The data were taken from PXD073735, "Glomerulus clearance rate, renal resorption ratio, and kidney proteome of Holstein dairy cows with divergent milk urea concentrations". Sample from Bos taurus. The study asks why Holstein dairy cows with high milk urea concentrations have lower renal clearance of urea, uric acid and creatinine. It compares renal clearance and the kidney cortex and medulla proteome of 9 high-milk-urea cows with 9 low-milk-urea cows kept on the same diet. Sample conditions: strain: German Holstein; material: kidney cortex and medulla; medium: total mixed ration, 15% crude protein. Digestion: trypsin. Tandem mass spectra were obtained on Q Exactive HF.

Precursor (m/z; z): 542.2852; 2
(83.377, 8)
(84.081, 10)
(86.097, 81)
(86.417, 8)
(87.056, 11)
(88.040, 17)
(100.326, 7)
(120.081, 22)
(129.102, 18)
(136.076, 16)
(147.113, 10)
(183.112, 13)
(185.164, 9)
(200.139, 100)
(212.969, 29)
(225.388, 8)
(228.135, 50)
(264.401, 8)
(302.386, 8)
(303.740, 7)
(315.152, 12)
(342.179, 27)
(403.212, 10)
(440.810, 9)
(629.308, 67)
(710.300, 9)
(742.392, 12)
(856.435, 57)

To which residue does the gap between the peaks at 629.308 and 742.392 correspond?
The gap is 113.084, which matches leucine or isoleucine (L/I), residue mass 113.084.

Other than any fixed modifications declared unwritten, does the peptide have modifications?
No.

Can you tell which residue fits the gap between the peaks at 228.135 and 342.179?
The separation is 114.044, consistent with asparagine (N) at residue mass 114.043.

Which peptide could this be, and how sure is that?
NINLPEMPR - 99%

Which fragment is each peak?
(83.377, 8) unknown
(84.081, 10) unknown
(86.097, 81) immonium L/I
(86.417, 8) unknown
(87.056, 11) a1
(88.040, 17) unknown
(100.326, 7) unknown
(120.081, 22) unknown
(129.102, 18) unknown
(136.076, 16) unknown
(147.113, 10) unknown
(183.112, 13) unknown
(185.164, 9) unknown
(200.139, 100) a2
(212.969, 29) unknown
(225.388, 8) unknown
(228.135, 50) b2
(264.401, 8) unknown
(302.386, 8) unknown
(303.740, 7) unknown
(315.152, 12) unknown
(342.179, 27) b3
(403.212, 10) y3
(440.810, 9) unknown
(629.308, 67) y5
(710.300, 9) unknown
(742.392, 12) y6
(856.435, 57) y7